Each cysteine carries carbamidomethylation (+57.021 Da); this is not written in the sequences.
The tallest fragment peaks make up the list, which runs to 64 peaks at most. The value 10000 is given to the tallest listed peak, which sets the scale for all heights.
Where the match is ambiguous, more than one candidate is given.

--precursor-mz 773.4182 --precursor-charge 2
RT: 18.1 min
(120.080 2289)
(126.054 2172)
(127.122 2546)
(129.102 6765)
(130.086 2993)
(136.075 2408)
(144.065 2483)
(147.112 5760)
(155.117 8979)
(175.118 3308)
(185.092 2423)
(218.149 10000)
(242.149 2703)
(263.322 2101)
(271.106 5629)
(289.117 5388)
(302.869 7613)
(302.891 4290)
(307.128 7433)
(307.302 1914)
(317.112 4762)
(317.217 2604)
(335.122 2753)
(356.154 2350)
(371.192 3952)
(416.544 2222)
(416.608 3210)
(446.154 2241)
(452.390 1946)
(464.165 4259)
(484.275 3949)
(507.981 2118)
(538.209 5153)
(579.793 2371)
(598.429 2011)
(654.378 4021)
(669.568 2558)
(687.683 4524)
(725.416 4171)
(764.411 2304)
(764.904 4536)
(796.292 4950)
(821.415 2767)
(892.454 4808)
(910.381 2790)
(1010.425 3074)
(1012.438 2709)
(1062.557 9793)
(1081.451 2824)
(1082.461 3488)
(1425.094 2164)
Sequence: [Delta:H(2)C(2)]-KSEIGIAMGSGTAVAK (75%)
Peak identities:
218.149: y2
1062.557: y12
155.117: b1
129.102: y1-H2O
147.112: y1
892.454: y10
764.904: precursor-NH3(2+)
725.416: b7
654.378: b6
371.192: b3
484.275: b4
130.086: y1-NH3
821.415: y9
242.149: b2
317.217: y3
127.122: a1
579.793: b12(2+)
764.411: precursor-H2O(2+)

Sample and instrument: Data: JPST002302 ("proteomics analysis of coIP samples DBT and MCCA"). Taxon: Mus musculus. The sample: genotype: wild type; treatment: anti-DBT antibody pull-down. Proteins were cut into peptides with trypsin. The mass spectrometer used was Q Exactive, with HCD as the fragmentation method.